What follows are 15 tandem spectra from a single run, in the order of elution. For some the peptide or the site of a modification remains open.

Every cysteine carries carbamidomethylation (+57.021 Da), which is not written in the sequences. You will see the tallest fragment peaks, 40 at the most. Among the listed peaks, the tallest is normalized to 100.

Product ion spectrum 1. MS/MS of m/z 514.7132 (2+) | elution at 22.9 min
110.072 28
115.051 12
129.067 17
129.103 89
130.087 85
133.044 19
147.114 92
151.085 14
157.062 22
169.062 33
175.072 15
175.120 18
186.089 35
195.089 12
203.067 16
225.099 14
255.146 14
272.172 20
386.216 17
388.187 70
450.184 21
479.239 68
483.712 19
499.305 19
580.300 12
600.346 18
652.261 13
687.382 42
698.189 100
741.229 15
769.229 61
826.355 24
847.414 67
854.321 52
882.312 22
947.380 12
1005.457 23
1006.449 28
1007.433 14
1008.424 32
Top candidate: SDDNEDALK with a sodium ion in place of a proton (+21.982 Da) (unlocalised) - 0.90
Neutral mass: 1027.412 Da
Interpreted peaks:
  147.11 y(1)
  826.36 y(7)
  203.07 b(2)
  698.19 b(6)
  769.23 b(7)
  882.31 b(8)
  129.10 y(1)-H2O
  130.09 y(1)-NH3
  175.07 a(2)
  741.23 a(7)
  854.32 a(8)

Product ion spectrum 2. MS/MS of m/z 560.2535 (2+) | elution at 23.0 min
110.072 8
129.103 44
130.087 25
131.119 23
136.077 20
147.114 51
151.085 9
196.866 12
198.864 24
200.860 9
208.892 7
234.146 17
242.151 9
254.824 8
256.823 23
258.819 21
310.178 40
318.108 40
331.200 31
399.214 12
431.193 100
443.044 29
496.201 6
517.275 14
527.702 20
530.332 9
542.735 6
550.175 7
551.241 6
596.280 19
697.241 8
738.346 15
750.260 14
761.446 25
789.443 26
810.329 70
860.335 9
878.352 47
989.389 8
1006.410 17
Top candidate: LQSNTEDYK with a sodium ion in place of a proton (+21.982 Da) (unlocalised) - 0.90
Neutral mass: 1118.492 Da
Interpreted peaks:
  147.11 y(1)
  310.18 y(2)
  878.35 y(7)
  1006.41 y(8)
  242.15 b(2)
  810.33 b(7)
  129.10 y(1)-H2O
  130.09 y(1)-NH3
  989.39 y(8)-NH3
  431.19 internal QSNT
  136.08 Imm-Y

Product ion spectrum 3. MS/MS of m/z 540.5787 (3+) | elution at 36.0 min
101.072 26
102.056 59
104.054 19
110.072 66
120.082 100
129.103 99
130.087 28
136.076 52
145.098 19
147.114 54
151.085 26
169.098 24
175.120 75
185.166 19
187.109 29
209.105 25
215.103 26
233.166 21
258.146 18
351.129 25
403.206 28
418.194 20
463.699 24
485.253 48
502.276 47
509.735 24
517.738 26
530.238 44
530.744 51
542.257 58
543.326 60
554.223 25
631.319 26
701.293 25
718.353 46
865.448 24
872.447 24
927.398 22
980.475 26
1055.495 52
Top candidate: AHESEFAESEVNNR with an M+1 precursor - 0.99
Formula: C66H99N21O27
Cleavages seen: 8 of 13
Neutral mass: 1618.714 Da (M+1 peak)
Interpreted peaks:
  175.12 y(1)
  403.21 y(3)
  502.28 y(4)
  631.32 y(5)
  718.35 y(6)
  209.11 b(2)
  554.22 b(5)
  701.29 b(6)
  485.25 y(4)-NH3
  102.06 Imm-E
  110.07 Imm-H
  120.08 Imm-F

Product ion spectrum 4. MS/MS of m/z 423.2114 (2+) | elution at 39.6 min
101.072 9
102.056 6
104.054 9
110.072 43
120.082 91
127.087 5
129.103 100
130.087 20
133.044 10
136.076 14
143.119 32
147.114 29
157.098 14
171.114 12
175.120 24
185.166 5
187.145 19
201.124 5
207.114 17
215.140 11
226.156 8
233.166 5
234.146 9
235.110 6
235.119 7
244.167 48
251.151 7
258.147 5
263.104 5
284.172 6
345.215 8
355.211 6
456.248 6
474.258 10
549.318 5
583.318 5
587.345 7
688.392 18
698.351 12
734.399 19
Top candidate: FDVEHAK - 0.95
Formula: C38H56N10O12
Cleavages seen: 4 of 6
Neutral mass: 844.408 Da
Cleavage: one end was not made by the enzyme
Interpreted peaks:
  147.11 y(1)
  355.21 y(3)
  583.32 y(5)
  698.35 y(6)
  263.10 b(2)
  129.10 y(1)-H2O
  130.09 y(1)-NH3
  201.12 y(2)-NH3
  235.11 a(2)
  102.06 Imm-E
  110.07 Imm-H
  120.08 Imm-F

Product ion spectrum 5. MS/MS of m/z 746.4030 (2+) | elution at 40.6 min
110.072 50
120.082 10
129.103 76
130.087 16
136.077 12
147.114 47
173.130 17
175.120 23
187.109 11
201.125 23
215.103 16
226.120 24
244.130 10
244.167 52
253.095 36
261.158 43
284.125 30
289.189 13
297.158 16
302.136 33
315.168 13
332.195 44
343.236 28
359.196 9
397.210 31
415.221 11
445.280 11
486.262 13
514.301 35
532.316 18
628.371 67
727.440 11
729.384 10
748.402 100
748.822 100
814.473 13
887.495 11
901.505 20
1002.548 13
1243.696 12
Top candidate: LSGGSSTSSVPSTPVK with an M+1 precursor - 0.90
Formula: C62H107N17O25
Cleavages seen: 9 of 15
Neutral mass: 1490.791 Da (M+1 peak)
Interpreted peaks:
  147.11 y(1)
  343.24 y(3)
  628.37 y(6)
  727.44 y(7)
  814.47 y(8)
  901.51 y(9)
  1002.55 y(10)
  201.13 b(2)
  315.17 b(4)
  129.10 y(1)-H2O
  130.09 y(1)-NH3
  297.16 b(4)-H2O
  173.13 a(2)

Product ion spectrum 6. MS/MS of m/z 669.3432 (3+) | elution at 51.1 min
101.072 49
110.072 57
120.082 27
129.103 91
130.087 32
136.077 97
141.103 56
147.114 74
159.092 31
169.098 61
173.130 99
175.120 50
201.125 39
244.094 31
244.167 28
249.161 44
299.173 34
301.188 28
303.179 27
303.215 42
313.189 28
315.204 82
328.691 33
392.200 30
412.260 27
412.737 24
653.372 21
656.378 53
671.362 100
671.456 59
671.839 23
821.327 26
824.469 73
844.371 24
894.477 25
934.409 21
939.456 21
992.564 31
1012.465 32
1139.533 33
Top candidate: AADKEEEAPAPAPAPSLPSR with an M+2 precursor - 0.90
Formula: C86H138N24O31
Cleavages seen: 5 of 19
Neutral mass: 2005.008 Da (M+2 peak)
Interpreted peaks:
  175.12 y(1)
  656.38 y(6)
  328.69 y(6)++
  824.47 y(8)
  412.74 y(8)++
  992.56 y(10)
  844.37 b(8)
  1012.47 b(10)

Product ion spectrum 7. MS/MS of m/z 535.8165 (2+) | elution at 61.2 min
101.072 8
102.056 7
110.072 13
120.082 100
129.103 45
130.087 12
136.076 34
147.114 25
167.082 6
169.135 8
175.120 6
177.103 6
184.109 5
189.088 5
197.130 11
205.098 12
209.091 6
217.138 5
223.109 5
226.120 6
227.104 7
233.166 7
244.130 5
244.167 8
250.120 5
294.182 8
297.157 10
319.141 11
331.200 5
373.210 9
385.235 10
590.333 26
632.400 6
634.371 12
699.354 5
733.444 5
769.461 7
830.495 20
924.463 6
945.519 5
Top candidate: TSIHAITSLK - 0.85
Formula: C47H83N13O15
Cleavages seen: 4 of 9
Neutral mass: 1069.618 Da
Cleavage: one end was not made by the enzyme
Interpreted peaks:
  147.11 y(1)
  632.40 y(6)
  769.46 y(7)
  385.24 y(7)++
  189.09 b(2)
  129.10 y(1)-H2O
  130.09 y(1)-NH3
  110.07 Imm-H

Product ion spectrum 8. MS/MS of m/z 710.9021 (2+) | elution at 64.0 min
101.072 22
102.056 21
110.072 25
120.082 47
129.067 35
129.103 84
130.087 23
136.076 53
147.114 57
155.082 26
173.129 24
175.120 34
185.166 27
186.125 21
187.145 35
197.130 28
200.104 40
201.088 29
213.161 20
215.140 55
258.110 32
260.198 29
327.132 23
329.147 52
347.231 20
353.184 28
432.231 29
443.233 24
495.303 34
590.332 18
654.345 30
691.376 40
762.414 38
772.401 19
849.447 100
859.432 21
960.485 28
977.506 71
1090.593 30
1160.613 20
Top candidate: GKQEAIYAGELIK with an M+1 precursor - 0.70
Neutral mass: 1419.790 Da (M+1 peak)
Interpreted peaks:
  147.11 y(1)
  260.20 y(2)
  186.13 b(2)
  129.10 y(1)-H2O
  130.09 y(1)-NH3
  772.40 b(7)-H2O
  101.07 Imm-Q
  102.06 Imm-E
  136.08 Imm-Y

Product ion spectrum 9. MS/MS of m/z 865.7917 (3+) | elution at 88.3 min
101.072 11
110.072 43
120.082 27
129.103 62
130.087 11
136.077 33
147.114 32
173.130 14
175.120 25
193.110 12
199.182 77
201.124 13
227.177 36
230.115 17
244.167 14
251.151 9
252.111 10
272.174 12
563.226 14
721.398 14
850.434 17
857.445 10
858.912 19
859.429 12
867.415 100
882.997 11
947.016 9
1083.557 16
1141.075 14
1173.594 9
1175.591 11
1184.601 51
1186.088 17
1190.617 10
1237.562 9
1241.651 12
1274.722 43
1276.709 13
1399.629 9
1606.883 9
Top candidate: ILSN(+0.98)GSEQSAGFKPTLLEASYKPR with an M+1 precursor - 0.90
Formula: C115H184N30O38
Cleavages seen: 11 of 23
Neutral mass: 2594.353 Da (M+1 peak)
Interpreted peaks:
  175.12 y(1)
  272.17 y(2)
  721.40 y(6)
  850.43 y(7)
  1274.72 y(11)
  1606.88 y(14)
  883.00 y(16)++
  947.02 y(17)++
  1083.56 y(20)++
  1141.08 y(21)++
  1184.60 y(22)++
  227.18 b(2)
  1175.59 y(22)-H2O++
  199.18 a(2)
  173.13 internal LS-CO
  201.12 internal LS
  101.07 Imm-Q
  120.08 Imm-F
  136.08 Imm-Y

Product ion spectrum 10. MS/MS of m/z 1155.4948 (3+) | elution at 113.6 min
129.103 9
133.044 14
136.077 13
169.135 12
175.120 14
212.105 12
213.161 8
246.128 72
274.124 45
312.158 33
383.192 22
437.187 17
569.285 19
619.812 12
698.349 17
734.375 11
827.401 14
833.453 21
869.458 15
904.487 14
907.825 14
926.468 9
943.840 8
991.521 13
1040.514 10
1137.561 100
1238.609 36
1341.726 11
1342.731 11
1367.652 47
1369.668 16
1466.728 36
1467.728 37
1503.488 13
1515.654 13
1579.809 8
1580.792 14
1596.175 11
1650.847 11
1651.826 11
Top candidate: CIYCGYCQESCPVDAIVETPNVEYSTATR with a sodium ion in place of a proton (+21.982 Da); the site is not settled - 0.90
Neutral mass: 3463.463 Da
Interpreted peaks:
  175.12 y(1)
  698.35 y(6)
  827.40 y(7)
  926.47 y(8)
  1040.51 y(9)
  1137.56 y(10)
  569.29 y(10)++
  1238.61 y(11)
  619.81 y(11)++
  1367.65 y(12)
  1466.73 y(13)
  1579.81 y(14)
  1650.85 y(15)
  1596.18 y(27)++
  274.12 b(2)
  437.19 b(3)
  1503.49 b(11)
  133.04 a(1)
  246.13 a(2)
  212.11 internal PN
  213.16 internal IV
  312.16 internal PVD
  383.19 internal PVDA
  136.08 Imm-Y
  1467.73 y(13) isotope

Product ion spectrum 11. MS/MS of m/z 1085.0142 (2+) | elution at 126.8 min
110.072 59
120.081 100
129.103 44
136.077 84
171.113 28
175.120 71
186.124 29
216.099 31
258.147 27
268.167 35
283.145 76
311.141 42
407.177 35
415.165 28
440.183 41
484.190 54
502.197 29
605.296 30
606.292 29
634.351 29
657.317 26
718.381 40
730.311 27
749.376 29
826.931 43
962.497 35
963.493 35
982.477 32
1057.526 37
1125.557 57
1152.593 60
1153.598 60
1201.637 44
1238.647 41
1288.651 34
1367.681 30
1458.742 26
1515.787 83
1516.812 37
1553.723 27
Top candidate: FYEFTDNVGITYLNQSEK with an M+1 precursor - 0.45; else FYEFTDN(+0.98)VGITYLNQSEK - 0.40
Either deamidation, or the instrument picked a heavier isotope.
Neutral mass: 2168.014 Da (M+1 peak)
Interpreted peaks (top candidate):
  605.30 y(5)
  718.38 y(6)
  982.48 y(8)
  1152.59 y(10)
  311.14 b(2)
  440.18 b(3)
  129.10 y(1)-H2O
  258.15 y(2)-H2O
  283.15 a(2)
  120.08 Imm-F
  136.08 Imm-Y
  1153.60 y(10) isotope

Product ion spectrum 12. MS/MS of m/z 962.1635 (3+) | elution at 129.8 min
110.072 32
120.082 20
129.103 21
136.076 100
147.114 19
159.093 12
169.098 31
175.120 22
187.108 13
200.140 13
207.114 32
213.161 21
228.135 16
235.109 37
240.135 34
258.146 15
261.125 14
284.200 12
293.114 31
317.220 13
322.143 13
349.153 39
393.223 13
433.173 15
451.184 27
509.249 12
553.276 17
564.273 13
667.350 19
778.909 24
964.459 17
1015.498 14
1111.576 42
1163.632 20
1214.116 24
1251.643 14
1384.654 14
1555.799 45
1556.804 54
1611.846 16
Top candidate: VSAYELPNNNLIPAHSPFGN(+0.98)QFGVGIK - 0.45; else VSAYELPNNNLIPAHSPFGNQ(+0.98)FGVGIK - 0.10
Localization is not certain.
Neutral mass: 2883.469 Da
Interpreted peaks (top candidate):
  147.11 y(1)
  317.22 y(3)
  1251.64 y(12)
  1556.80 y(15)
  778.91 y(15)++
  1111.58 y(21)++
  187.11 b(2)
  258.15 b(3)
  129.10 y(1)-H2O
  169.10 b(2)-H2O
  240.14 b(3)-H2O
  200.14 internal NL-CO
  207.11 internal AY-CO
  228.14 internal NL
  235.11 internal AY
  293.11 internal YE
  322.14 internal SAY
  451.18 internal SAYE
  553.28 internal PNNNL
  110.07 Imm-H
  120.08 Imm-F
  136.08 Imm-Y

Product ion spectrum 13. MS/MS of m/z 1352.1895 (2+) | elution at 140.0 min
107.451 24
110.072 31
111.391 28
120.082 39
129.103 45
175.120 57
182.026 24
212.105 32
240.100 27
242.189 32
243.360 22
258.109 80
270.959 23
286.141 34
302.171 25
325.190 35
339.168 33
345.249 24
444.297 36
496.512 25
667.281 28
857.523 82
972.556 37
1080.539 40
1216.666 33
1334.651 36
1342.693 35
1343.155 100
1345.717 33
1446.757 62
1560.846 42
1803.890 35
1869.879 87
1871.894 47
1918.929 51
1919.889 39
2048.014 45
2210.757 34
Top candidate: EQVGELKDEDITEMLDTNVVGVIR with an M+1 precursor - 0.90
Formula: C114H192N30O43S
Cleavages seen: 10 of 23
Neutral mass: 2702.364 Da (M+1 peak)
Interpreted peaks:
  175.12 y(1)
  444.30 y(4)
  857.52 y(8)
  972.56 y(9)
  1216.67 y(11)
  1345.72 y(12)
  1446.76 y(13)
  1803.89 y(16)
  1918.93 y(17)
  258.11 b(2)
  240.10 b(2)-H2O
  339.17 b(3)-H2O
  1342.69 p-H2O++
  1343.16 p-NH3++
  242.19 internal LK
  286.14 internal VGE

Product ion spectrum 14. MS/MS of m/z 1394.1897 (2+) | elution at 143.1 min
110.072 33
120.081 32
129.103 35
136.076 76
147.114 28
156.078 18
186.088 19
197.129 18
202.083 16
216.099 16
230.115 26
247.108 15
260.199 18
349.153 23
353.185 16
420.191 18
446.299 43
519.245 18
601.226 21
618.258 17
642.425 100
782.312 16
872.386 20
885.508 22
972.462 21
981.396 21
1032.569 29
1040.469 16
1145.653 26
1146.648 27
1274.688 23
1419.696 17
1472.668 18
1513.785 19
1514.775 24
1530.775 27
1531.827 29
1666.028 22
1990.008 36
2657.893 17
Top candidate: YANANTYSEEIQQ(+0.98)ELFNEPVSVIK - 0.40; else YANANTYSEEIQQELFNEPVSVIK with an M+1 precursor - 0.30; else YANANTYSEEIQ(+0.98)QELFNEPVSVIK - 0.15
Either deamidation, or the instrument picked a heavier isotope.
Neutral mass: 2786.365 Da
Interpreted peaks (top candidate):
  147.11 y(1)
  260.20 y(2)
  446.30 y(4)
  642.43 y(6)
  885.51 y(8)
  1032.57 y(9)
  1145.65 y(10)
  1274.69 y(11)
  1531.83 y(13)
  1990.01 y(17)
  349.15 b(3)
  420.19 b(4)
  129.10 y(1)-H2O
  1513.79 y(13)-H2O
  1514.78 y(13)-NH3
  618.26 b(6)-NH3
  186.09 internal AN
  197.13 internal PV
  216.10 internal NT
  519.25 internal Q(+0.98)ELF
  120.08 Imm-F
  136.08 Imm-Y
  1146.65 y(10) isotope

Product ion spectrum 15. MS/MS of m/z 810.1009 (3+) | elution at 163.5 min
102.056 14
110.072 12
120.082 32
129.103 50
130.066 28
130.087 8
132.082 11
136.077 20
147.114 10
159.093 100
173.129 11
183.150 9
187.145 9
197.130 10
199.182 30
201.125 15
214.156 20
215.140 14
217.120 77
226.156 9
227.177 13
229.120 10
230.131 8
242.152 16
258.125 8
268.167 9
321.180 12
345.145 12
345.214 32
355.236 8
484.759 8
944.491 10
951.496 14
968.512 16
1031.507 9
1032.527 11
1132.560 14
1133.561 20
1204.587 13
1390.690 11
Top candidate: KAVLLMMMGGVEKNLDNGTHLR with an M+1 precursor - 0.30; else TIFSNLEFFKTNERDIPVEK with an M+1 precursor - 0.20
Different peptides fit this precursor.
Neutral mass: 2427.281 Da (M+1 peak)
Interpreted peaks (top candidate):
  1032.53 b(10)
  951.50 b(18)++
  102.06 Imm-E
  110.07 Imm-H

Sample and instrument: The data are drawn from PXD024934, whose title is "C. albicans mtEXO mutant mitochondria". In terms of species, the sample is from Candida albicans. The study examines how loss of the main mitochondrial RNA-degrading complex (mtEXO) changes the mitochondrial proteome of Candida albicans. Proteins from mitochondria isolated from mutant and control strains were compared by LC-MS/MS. Experimental condition: material: isolated mitochondria; extract: FASP trypsin digest. Protein cleavage by trypsin. Recorded with HCD fragmentation (instrument: LTQ Orbitrap Elite).